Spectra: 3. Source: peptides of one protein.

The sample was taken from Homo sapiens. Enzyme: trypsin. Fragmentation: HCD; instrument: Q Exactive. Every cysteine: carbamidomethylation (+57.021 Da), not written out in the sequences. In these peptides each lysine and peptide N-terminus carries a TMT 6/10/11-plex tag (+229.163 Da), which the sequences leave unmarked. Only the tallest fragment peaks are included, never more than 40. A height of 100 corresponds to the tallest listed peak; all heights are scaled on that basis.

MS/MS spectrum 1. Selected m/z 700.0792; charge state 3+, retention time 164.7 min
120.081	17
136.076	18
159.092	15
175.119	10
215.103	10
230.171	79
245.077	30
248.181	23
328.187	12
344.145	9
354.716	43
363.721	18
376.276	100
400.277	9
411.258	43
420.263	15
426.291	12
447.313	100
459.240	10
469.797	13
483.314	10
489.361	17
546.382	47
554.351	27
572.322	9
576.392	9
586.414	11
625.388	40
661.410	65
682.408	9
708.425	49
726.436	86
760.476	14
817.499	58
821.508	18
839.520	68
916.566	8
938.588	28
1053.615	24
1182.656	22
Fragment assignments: 376.276 -> y1 +K, 447.313 -> y2 +A, 546.382 -> y3 +V, 661.410 -> y4 +D, 760.476 -> y5 +V, 817.499 -> y6 +G, 916.566 -> y7 +V, 426.291 -> b2 +PV, 483.314 -> b3 +G, 554.351 -> b4 +A, 625.388 -> b5 +A, 726.436 -> b6 +T, 839.520 -> b7 +L, 938.588 -> b8 +V, 1053.615 -> b9 +D, 1182.656 -> b10 +E, 708.425 -> b6-H2O, 821.508 -> b7-H2O, 215.103 -> internal VD, 245.077 -> internal DE, 328.187 -> internal LVD, 344.145 -> internal VDE, 230.171 -> tag ion
Leading candidate: PVGAATLVDEVGVDVAK
Match confidence: 99%

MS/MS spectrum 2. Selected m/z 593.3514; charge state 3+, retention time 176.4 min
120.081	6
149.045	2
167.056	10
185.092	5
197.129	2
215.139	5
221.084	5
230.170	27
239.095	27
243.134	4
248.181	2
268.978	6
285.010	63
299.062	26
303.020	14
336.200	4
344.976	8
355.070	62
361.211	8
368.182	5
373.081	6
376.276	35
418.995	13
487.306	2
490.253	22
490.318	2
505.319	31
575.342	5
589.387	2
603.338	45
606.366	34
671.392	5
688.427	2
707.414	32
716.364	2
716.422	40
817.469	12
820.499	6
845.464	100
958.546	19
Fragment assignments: 376.276 -> y1 +K, 505.319 -> y2 +E, 606.366 -> y3 +T, 707.414 -> y4 +T, 820.499 -> y5 +I, 361.211 -> b1 +M, 490.253 -> b2 +Q(deam), 603.338 -> b3 +L, 716.422 -> b4 +L, 845.464 -> b5 +E, 958.546 -> b6 +I, 487.306 -> y2-H2O, 575.342 -> a3, 688.427 -> a4, 817.469 -> a5, 197.129 -> internal IT-H2O, 215.139 -> internal IT, 243.134 -> internal Q(deam)L, 230.170 -> tag ion
Leading candidate: MQ(deam)LLEIITTEK
Match confidence: 99%

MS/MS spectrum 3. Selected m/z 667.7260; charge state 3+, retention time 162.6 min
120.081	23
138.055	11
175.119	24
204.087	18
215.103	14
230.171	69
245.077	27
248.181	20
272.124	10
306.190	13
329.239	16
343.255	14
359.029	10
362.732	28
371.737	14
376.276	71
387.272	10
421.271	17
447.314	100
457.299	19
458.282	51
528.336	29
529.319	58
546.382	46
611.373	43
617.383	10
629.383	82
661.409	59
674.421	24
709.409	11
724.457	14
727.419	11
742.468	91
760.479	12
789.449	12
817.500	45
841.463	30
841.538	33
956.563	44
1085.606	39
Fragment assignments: 376.276 -> y1 +K, 447.314 -> y2 +A, 546.382 -> y3 +V, 661.409 -> y4 +D, 760.479 -> y5 +V, 817.500 -> y6 +G, 329.239 -> b1 +V, 457.299 -> b3 +GA, 528.336 -> b4 +A, 629.383 -> b5 +T, 742.468 -> b6 +L, 841.538 -> b7 +V, 956.563 -> b8 +D, 1085.606 -> b9 +E, 371.737 -> y5-H2O²⁺, 611.373 -> b5-H2O, 724.457 -> b6-H2O, 215.103 -> internal VD, 245.077 -> internal DE, 272.124 -> internal GVD, 230.171 -> tag ion
Leading candidate: VGAATLVDEVGVDVAK
Match confidence: 99%

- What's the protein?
  Trifunctional enzyme subunit alpha, mitochondrial (HADHA, P40939).

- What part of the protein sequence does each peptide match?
  MQLLEIITTEK (506-516), PVGAATLVDEVGVDVAK (581-597), VGAATLVDEVGVDVAK (582-597).

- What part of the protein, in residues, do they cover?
  Out of 763 residues, 28; that is 4%.